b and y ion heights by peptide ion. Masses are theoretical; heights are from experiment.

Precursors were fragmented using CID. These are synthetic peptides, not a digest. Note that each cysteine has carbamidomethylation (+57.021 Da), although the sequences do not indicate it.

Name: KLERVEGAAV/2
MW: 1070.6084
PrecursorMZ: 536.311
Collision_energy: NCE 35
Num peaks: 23
189.123 4 y2
242.186 1 b2
260.160 1 y3
313.703 1 b5++
317.182 1 y4
351.201 1 y7++
371.229 2 b3
378.224 4 b6++
406.735 2 b7++
415.722 1 y8++
442.253 33 b8++
446.225 2 y5
472.264 1 y9++
477.772 100 b9++
545.293 1 y6
626.398 4 b5
701.394 5 y7
755.441 12 b6
812.462 3 b7
830.437 13 y8
883.500 12 b8
943.521 19 y9
954.537 7 b9

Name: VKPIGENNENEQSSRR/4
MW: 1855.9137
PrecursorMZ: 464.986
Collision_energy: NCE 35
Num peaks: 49
140.089 1 y3+++
166.114 1 y2++
169.100 1 y4+++
175.119 1 y1
209.630 1 y3++
211.786 1 y5+++
219.657 1 b4++
228.171 11 b2
248.168 1 b5++
253.146 1 y4++
312.689 6 b6++
317.175 3 y5++
325.223 1 b3
331.220 1 y2
335.828 1 y8+++
369.711 3 b7++
373.843 3 y9+++
381.696 4 y6++
411.857 4 y10+++
418.252 2 y3
426.732 5 b8++
438.718 39 y7++
454.871 2 y11+++
473.878 2 y12+++
491.254 6 b9++
495.329 2 b5
503.239 23 y8++
505.284 1 y4
511.573 3 y13+++
543.924 100 y14+++
548.275 2 b10++
560.260 13 y9++
586.622 18 y15+++
612.796 1 b11++
617.282 23 y10++
624.372 5 b6
633.343 1 y5
681.803 1 y11++
710.314 5 y12++
720.342 1 b13++
738.414 1 b7
762.385 1 y6
763.858 1 b14++
766.856 1 y13++
815.382 1 y14++
852.457 1 b8
876.428 1 y7
879.430 1 y15++
981.500 1 b9

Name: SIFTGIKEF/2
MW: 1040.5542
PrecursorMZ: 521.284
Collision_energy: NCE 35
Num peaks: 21
166.086 15 y1
201.123 28 b2
295.129 5 y2
297.168 1 y5++
347.692 1 y6++
348.192 15 b3
374.224 1 b7++
421.226 44 y7++
423.224 26 y3
438.745 10 b8++
449.239 18 b4
477.768 1 y8++
506.261 7 b5
536.308 9 y4
593.329 38 y5
619.345 21 b6
694.377 37 y6
747.440 9 b7
841.445 100 y7
876.483 38 b8
954.529 1 y8

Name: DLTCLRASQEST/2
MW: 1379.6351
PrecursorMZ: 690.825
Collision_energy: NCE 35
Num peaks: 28
207.098 2 y2
229.118 2 b2
330.166 3 b3
336.140 6 y3
380.195 1 b6++
446.230 5 y8++
459.229 1 b8++
464.199 8 y4
490.197 3 b4
523.258 4 b9++
526.245 2 y9++
551.231 7 y5
576.769 17 y10++
587.780 36 b10++
603.281 11 b5
622.268 69 y6
631.296 100 b11++
633.311 94 y11++
759.382 20 b6
778.369 37 y7
830.419 13 b7
891.453 6 y8
917.451 23 b8
1045.510 34 b9
1051.484 6 y9
1152.531 3 y10
1174.552 26 b10
1261.584 1 b11

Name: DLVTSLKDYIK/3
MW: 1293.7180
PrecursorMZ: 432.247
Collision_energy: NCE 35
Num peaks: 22
147.113 1 y1
212.134 1 y3++
229.118 15 b2
260.197 1 y2
328.187 2 b3
379.226 1 b7++
390.237 1 y6++
423.260 4 y3
433.753 1 y7++
484.277 25 y8++
516.266 1 b5
518.271 1 b9++
533.811 100 y9++
538.287 1 y4
574.814 2 b10++
590.353 1 y10++
629.350 1 b6
666.382 1 y5
757.445 1 b7
779.466 1 y6
866.498 1 y7
1035.536 1 b9

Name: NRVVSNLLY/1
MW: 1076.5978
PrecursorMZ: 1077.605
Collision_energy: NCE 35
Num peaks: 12
370.220 5 b3
408.249 1 y3
469.288 7 b4
522.292 3 y4
556.320 7 b5
609.324 3 y5
670.363 27 b6
708.393 1 y6
783.447 43 b7
807.461 1 y7
896.531 100 b8
963.562 8 y8

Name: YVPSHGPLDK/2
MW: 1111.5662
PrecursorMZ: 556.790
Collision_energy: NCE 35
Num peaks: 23
262.140 1 y2
263.139 6 b2
265.153 1 y5++
333.682 3 y6++
360.192 1 b3
375.224 1 y3
377.198 1 y7++
425.725 100 y8++
426.224 100 b8++
447.224 1 b4
472.277 1 y4
475.259 1 y9++
483.738 1 b9++
529.298 3 y5
584.283 1 b5
641.304 1 b6
666.357 2 y6
738.357 1 b7
753.389 1 y7
850.442 37 y8
851.441 12 b8
949.510 1 y9
966.468 1 b9

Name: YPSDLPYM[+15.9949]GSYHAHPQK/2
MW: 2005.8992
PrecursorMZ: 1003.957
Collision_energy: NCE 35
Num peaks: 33
348.155 4 b3
372.224 55 y3
463.182 17 b4
509.283 17 y4
576.266 32 b5
580.320 10 y5
586.269 8 y10++
667.801 8 y11++
673.319 11 b6
716.327 25 y12++
717.379 25 y6
772.869 20 y13++
818.348 10 b14++
830.383 24 y14++
836.383 13 b7
873.899 21 y15++
880.442 12 y7
922.425 23 y16++
967.474 12 y8
983.418 10 b8
1024.496 24 y9
1040.439 2 b9
1127.471 5 b10
1171.531 16 y10
1290.535 7 b11
1334.595 14 y11
1427.594 9 b12
1431.647 100 y12
1498.631 15 b13
1544.731 13 y13
1635.690 48 b14
1659.758 1 y14
1746.790 3 y15

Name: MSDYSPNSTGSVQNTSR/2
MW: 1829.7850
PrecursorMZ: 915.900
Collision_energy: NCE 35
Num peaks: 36
262.151 1 y2
334.107 4 b3
363.199 3 y3
475.239 1 y9++
477.242 9 y4
497.170 3 b4
575.776 1 y11++
584.202 11 b5
605.300 22 y5
624.302 20 y12++
667.818 12 y13++
681.255 1 b6
704.369 9 y6
749.350 7 y14++
791.401 8 y7
795.298 4 b7
806.864 3 y15++
848.422 38 y8
850.380 3 y16++
882.330 3 b8
949.470 19 y9
983.378 6 b9
1036.502 15 y10
1040.399 2 b10
1127.431 2 b11
1150.545 5 y11
1226.499 6 b12
1247.597 100 y12
1334.630 29 y13
1354.558 4 b13
1468.601 2 b14
1497.693 1 y14
1569.649 2 b15
1612.720 1 y15
1656.681 1 b16
1699.752 1 y16

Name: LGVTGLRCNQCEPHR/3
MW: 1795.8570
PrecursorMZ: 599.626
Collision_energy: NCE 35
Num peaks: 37
171.113 1 b2
175.119 1 y1
205.119 1 y3++
270.181 2 b3
312.178 2 y2
349.221 2 b7++
349.656 2 y5++
371.229 5 b4
409.231 12 y3
413.685 3 y6++
428.250 5 b5
429.237 5 b8++
470.706 6 y7++
486.258 8 b9++
538.273 17 y4
541.334 10 b6
550.287 23 b10++
628.772 14 y9++
630.303 6 b11++
685.314 15 y10++
694.824 9 b12++
697.436 7 b7
698.304 20 y5
713.825 53 y11++
743.350 4 b13++
764.349 100 y12++
811.880 13 b14++
813.883 15 y13++
826.362 18 y6
842.394 40 y14++
857.466 2 b8
940.405 1 y7
971.509 2 b9
1099.568 1 b10
1100.436 2 y8
1259.598 1 b11
1388.641 1 b12

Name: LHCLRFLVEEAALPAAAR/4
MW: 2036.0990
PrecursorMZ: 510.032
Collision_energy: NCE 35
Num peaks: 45
159.100 1 y3++
175.119 1 y1
227.460 1 b5+++
243.145 38 y5++
246.156 1 y2
251.150 1 b2
276.483 1 b6+++
299.687 5 y6++
314.178 1 b7+++
317.193 4 y3
335.206 1 y7++
347.201 1 b8+++
388.230 7 y4
390.215 1 b9+++
411.181 1 b3
433.229 1 b10+++
435.246 1 y9++
456.908 8 b11+++
480.587 11 b12+++
485.283 69 y5
499.767 1 y10++
505.288 1 y14+++
520.297 1 b8++
524.265 1 b4
542.982 1 y15+++
550.633 1 b14+++
574.312 2 b15+++
584.818 1 b9++
596.326 1 y16+++
598.367 4 y6
621.670 1 b17+++
642.012 1 y17+++
649.340 4 b10++
669.404 1 y7
679.377 1 y13++
680.366 1 b5
684.858 16 b11++
720.377 100 b12++
757.428 1 y14++
776.919 39 b13++
860.964 1 b15++
896.482 1 b16++
940.519 1 b7
1039.587 1 b8
1168.630 1 b9

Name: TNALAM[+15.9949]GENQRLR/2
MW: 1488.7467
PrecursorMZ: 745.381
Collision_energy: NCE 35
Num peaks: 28
216.098 12 b2
287.135 39 b3
288.203 16 y2
400.219 14 b4
408.228 4 y6++
444.304 12 y3
471.256 15 b5
510.256 8 y8++
545.775 12 y9++
572.363 12 y4
602.317 10 y10++
618.292 10 b6
637.835 19 y11++
658.325 6 b12++
675.313 11 b7
686.406 100 y5
694.857 5 y12++
804.356 12 b8
815.448 3 y6
872.470 14 y7
918.399 2 b9
1019.505 5 y8
1046.457 3 b10
1090.542 3 y9
1202.558 14 b11
1203.626 7 y10
1274.663 2 y11
1315.642 32 b12

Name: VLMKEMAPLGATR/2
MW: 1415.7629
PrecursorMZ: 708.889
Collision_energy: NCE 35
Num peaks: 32
213.160 5 b2
276.167 7 y2
307.685 1 y6++
343.203 3 y7++
344.200 11 b3
347.204 8 y3
402.211 4 b7++
404.225 8 y4
472.295 13 b4
473.245 10 y9++
507.280 6 b9++
517.309 8 y5
535.790 10 b10++
537.292 41 y10++
571.309 6 b11++
601.338 32 b5
602.812 49 y11++
614.362 87 y6
659.354 19 y12++
685.399 60 y7
732.378 17 b6
803.415 35 b7
816.440 68 y8
900.468 13 b8
945.482 100 y9
1013.552 3 b9
1070.574 3 b10
1073.577 13 y10
1141.611 3 b11
1204.618 7 y11
1242.658 25 b12
1317.702 1 y12